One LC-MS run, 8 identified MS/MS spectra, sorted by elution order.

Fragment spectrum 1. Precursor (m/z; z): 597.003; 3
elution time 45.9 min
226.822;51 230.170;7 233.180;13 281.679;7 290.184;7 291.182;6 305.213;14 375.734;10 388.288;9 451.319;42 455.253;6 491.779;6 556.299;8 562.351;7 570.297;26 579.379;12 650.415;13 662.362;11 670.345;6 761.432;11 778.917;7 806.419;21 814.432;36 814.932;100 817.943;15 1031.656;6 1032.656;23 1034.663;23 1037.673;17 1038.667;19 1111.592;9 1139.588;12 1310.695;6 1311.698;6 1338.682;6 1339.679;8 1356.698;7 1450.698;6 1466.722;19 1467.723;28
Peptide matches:
1. (+304.21)-RSMVMTEAQK(+304.21) (confidence 90%)
Molecular formula: C63[13C]14H135N17[15N]4O22S2
Order not shown by the fragments: R1-M5, T6-E7
Peak assignments: y2-NH3(2+) 281.679 | whole tag 305.213 | y1 451.319 | b5(2+) 455.253 | y2-NH3 562.351 | b7(2+) 570.297 | y2 579.379 | y3 650.415 | b3-NH3 662.362 | b4-NH3 761.432 | a7 1111.592 | b7 1139.588 | a9 1310.695 | a9 isotope 1311.698 | b9 1338.682 | b9 isotope 1339.679

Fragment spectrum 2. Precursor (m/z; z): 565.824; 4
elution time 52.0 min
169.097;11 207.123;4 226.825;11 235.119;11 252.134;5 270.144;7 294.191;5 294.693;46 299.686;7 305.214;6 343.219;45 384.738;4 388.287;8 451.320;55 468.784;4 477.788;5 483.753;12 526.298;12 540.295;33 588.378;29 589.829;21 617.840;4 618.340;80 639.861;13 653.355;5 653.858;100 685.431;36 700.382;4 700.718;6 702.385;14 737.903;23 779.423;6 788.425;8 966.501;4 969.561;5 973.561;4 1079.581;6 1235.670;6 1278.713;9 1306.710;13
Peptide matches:
1. (+304.21)-RDGTMTLVGAPATPHK(+304.21) (confidence 99%)
Molecular formula: C86[13C]14H168N24[15N]4O28S
Order not shown by the fragments: R1-T6
Peak assignments: int. AP 169.097 | int. PH-CO 207.123 | int. PH 235.119 | int. PAT-H2O 252.134 | int. PAT 270.144 | y2(2+) 294.693 | whole tag 305.214 | y3(2+) 343.219 | y4-H2O(2+) 384.738 | y1 451.320 | y6-H2O(2+) 468.784 | y6(2+) 477.788 | b6(2+) 483.753 | b7(2+) 540.295 | y2 588.378 | b8(2+) 589.829 | b9(2+) 618.340 | b10(2+) 653.858 | y3 685.431 | b11(2+) 702.385 | b12(2+) 737.903 | b13-H2O(2+) 779.423 | b13(2+) 788.425 | b6 966.501 | b7 1079.581 | b9 1235.670 | a10 1278.713 | b10 1306.710

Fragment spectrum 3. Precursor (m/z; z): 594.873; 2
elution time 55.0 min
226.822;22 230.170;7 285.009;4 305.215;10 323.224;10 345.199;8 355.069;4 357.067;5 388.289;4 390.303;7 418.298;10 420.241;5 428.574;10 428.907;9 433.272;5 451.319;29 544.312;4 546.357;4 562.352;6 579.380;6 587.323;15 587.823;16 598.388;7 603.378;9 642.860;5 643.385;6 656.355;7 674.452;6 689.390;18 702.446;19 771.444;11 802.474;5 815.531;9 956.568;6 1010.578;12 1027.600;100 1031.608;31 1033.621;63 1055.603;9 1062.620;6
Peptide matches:
1. (+304.21)-IQGVIQAR (confidence 90%)
Molecular formula: C46[13C]7H94N14[15N]2O14
Order not shown by the fragments: Q6-R8
Peak assignments: whole tag 305.215 | a1 390.303 | b1 418.298 | b2 546.357 | b3 603.378 | y6 643.385 | a4 674.452 | b4 702.446 | y7 771.444 | b5 815.531

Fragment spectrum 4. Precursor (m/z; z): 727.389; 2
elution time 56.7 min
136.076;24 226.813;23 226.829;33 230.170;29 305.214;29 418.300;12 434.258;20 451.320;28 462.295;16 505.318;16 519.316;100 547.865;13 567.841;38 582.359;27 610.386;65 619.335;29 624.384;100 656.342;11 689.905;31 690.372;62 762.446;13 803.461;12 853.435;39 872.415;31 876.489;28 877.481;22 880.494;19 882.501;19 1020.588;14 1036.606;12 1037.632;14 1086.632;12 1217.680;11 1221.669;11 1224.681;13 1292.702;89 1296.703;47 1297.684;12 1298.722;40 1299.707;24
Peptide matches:
1. (+304.21)-GYMTDMK(+304.21) (confidence 90%)
Molecular formula: C51[13C]14H106N10[15N]4O18S2
Order not shown by the fragments: G1-M3, T4-D5
Peak assignments: Imm-Y 136.076 | whole tag 305.214 | y1 451.320 | y2 582.359 | b3 656.342 | b5 872.415

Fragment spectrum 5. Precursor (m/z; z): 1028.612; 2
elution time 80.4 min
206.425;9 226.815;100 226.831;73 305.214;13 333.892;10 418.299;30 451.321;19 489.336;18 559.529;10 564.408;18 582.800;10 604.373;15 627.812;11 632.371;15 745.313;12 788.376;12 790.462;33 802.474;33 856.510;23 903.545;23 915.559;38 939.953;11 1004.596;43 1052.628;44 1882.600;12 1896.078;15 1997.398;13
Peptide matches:
1. (+304.21)-IATAEITPVYEIK(+304.21) (confidence 99%)
Molecular formula: C83[13C]14H160N16[15N]4O27
Order not shown by the fragments: T3-E5, P8-V9, Y10-E11
Peak assignments: whole tag 305.214 | b1 418.299 | y1 451.321 | b2 489.336 | y2 564.408 | b5 790.462 | y4 856.510 | b6 903.545 | b7 1004.596 | y6 1052.628

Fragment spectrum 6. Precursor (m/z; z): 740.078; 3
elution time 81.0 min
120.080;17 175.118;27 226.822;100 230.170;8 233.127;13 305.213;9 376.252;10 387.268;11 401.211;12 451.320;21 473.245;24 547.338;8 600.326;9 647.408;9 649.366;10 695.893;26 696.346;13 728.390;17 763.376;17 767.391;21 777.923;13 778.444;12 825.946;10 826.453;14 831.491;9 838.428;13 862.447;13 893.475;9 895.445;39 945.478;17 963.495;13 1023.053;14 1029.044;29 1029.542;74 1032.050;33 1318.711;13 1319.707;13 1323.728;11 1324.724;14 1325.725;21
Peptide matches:
1. (+304.21)-QTLMLELQEASRLPER (confidence 90%)
Molecular formula: C89[13C]7H165N25[15N]2O30S
Order not shown by the fragments: T2-L3, L5-L13, P14-E15
Peak assignments: y1 175.118 | whole tag 305.213 | y3 401.211 | b3 647.408 | b4 778.444 | y15(2+) 893.475

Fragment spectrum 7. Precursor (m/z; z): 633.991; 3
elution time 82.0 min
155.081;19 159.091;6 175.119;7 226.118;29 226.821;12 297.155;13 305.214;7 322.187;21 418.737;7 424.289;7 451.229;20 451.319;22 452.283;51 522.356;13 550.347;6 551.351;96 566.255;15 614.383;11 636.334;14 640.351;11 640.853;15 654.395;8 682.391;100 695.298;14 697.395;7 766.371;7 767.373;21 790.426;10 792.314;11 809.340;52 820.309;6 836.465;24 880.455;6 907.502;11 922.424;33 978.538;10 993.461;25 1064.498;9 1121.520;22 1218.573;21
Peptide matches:
1. (+304.21)-FVMPGAALNEDEFR (confidence 99%)
Molecular formula: C79[13C]7H131N19[15N]2O25S
Order not shown by the fragments: none
Peak assignments: int. PG 155.081 | y1 175.119 | y3(2+) 226.118 | int. PGAA 297.155 | whole tag 305.214 | y2 322.187 | a1 424.289 | y3 451.229 | b1 452.283 | b2 551.351 | y4 566.255 | a3 654.395 | b3 682.391 | y5 695.298 | y6-NH3 792.314 | y6 809.340 | b5 836.465 | b6 907.502 | y7 922.424 | b7 978.538 | y8 993.461 | y9 1064.498 | y10 1121.520 | y11 1218.573

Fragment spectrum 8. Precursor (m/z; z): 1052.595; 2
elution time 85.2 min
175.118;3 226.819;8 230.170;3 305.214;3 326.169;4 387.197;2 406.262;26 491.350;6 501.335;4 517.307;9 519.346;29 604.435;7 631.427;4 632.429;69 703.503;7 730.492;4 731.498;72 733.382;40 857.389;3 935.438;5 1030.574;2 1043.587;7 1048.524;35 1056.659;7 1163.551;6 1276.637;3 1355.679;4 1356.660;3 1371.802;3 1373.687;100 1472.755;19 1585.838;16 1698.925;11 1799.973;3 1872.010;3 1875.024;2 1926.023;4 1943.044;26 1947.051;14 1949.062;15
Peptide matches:
1. (+304.21)-TILVPIDISDSELTQR (confidence 99%)
Molecular formula: C86[13C]7H159N21[15N]2O31
Order not shown by the fragments: S9-D10, S11-E12, L13-Q15
Peak assignments: y1 175.118 | whole tag 305.214 | int. PID 326.169 | y3-NH3 387.197 | b1 406.262 | a2 491.350 | b2-H2O 501.335 | y4 517.307 | b2 519.346 | a3 604.435 | b3 632.429 | a4 703.503 | b4 731.498 | y6 733.382 | y8 935.438 | p-H2O(2+) 1043.587 | y9 1048.524 | b7 1056.659 | y10 1163.551 | y11 1276.637 | y12-H2O 1355.679 | y12-NH3 1356.660 | b10 1371.802 | y12 1373.687 | y13 1472.755 | y14 1585.838 | y15 1698.925

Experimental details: The digest was prepared with trypsin. Spectra from Orbitrap Fusion Lumos.